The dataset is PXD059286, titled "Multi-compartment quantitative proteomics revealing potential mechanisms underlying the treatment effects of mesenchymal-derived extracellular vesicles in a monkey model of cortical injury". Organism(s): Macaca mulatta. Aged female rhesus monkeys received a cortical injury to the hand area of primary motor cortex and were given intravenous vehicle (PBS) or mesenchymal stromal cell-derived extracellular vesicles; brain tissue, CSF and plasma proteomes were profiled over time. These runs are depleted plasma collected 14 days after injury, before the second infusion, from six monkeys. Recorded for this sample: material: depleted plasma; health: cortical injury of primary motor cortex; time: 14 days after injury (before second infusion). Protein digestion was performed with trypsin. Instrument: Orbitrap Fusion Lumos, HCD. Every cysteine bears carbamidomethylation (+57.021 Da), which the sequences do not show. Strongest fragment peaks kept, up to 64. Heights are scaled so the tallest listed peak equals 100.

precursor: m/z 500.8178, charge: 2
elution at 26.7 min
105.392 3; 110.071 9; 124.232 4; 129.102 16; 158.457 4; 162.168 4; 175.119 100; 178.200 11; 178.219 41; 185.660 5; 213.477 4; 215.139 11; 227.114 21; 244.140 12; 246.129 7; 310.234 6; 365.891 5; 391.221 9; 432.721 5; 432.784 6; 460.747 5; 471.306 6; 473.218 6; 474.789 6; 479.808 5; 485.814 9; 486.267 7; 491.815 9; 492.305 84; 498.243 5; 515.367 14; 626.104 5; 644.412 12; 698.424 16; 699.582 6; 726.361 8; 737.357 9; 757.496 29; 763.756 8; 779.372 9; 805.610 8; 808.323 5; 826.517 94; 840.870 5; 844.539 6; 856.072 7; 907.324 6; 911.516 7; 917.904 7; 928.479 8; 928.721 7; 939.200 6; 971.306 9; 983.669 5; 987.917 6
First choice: SRIEVLKR
Certainty: firm
Formula: C43H81N15O12
Calculated monoisotopic mass: 999.6189 Da
Error: +2.1 ppm
Matched intensity: 55%
Bond coverage: 5 of 7
Observed mass: 999.621 Da
Fragment assignments:
m/z 175.12: y1
m/z 227.11: b2-NH3
m/z 244.14: b2
m/z 486.27: b4
m/z 491.82: prec-H2O 2+
m/z 492.31: prec-NH3 2+
m/z 515.37: y4
m/z 644.41: y5
m/z 698.42: b6
m/z 757.50: y6
m/z 826.52: b7